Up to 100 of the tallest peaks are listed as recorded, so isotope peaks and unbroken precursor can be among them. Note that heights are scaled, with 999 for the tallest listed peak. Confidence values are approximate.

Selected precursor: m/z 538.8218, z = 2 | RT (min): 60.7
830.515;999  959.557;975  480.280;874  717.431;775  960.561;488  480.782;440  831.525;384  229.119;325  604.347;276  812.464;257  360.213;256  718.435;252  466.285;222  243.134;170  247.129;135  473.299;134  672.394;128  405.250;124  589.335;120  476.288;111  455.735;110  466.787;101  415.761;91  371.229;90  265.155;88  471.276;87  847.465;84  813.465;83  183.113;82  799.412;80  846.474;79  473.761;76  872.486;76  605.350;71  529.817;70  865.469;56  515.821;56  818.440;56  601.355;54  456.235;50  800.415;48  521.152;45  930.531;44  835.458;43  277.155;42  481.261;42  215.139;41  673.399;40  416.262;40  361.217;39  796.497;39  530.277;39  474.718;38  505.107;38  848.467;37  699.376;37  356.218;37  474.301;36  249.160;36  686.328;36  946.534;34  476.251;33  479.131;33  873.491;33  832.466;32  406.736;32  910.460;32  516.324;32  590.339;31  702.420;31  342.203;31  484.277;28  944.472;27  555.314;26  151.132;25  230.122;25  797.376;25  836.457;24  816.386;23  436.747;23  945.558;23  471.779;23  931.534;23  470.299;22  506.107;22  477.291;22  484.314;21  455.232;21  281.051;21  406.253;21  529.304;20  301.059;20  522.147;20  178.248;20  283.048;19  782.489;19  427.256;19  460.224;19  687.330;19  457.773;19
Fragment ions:
215.139	internal LE-CO
229.119	y_2-H2O
230.122	y_2-H2O 13C
243.134	internal LE
247.129	y_2
249.160	internal LY-CO
277.155	internal LY
342.203	y_3-H2O
356.218	internal ILE
360.213	y_3
361.217	y_3 13C
405.250	b_3
406.253	b_3 13C
415.761	b_8++
416.262	b_8++ 13C
427.256	internal AILE
471.276	b_9-H2O++
471.779	b_9-H2O++ 13C
473.299	y_4
474.301	y_4 13C
476.288	b_4
477.291	b_4 13C
480.280	b_9++
480.782	b_9++ 13C
529.817	precursor-H2O++
601.355	y_6
604.347	b_6
605.350	b_6 13C
672.394	y_7
673.399	y_7 13C
717.431	b_7
718.435	b_7 13C
830.515	b_8
831.525	b_8 13C
835.458	y_8
836.457	y_8 13C
930.531	y_9-H2O
931.534	y_9-H2O 13C
959.557	b_9
960.561	b_9 13C
Suggested sequence: KLYAGAILEV (prob. 0.99)
Mods: none
Elemental formula: C51H85N11O14
Calculated monoisotopic mass: 1075.6277 Da
Mass error: +1.2 ppm
Bonds covered: 7 of 9
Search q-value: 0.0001
Protein match: Selenoprotein F (SELENOF, O60613)
Location: 84-93

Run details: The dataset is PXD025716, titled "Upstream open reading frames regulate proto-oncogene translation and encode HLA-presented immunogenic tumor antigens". Source organism: Homo sapiens. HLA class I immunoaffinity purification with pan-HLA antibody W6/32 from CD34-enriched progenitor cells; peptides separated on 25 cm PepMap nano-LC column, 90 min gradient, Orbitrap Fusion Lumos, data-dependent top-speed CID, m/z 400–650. Sample conditions: material: CD34-enriched hematopoietic progenitor cells from mobilized blood; clinical group: benign (no hematological malignancy); extract: HLA class I peptides (W6/32 immunoaffinity); method: nano-LC-MS/MS, Orbitrap Fusion Lumos, CID, positive. The spectra come from peptides that were not subjected to protease digestion. Fragment ions were generated by CID.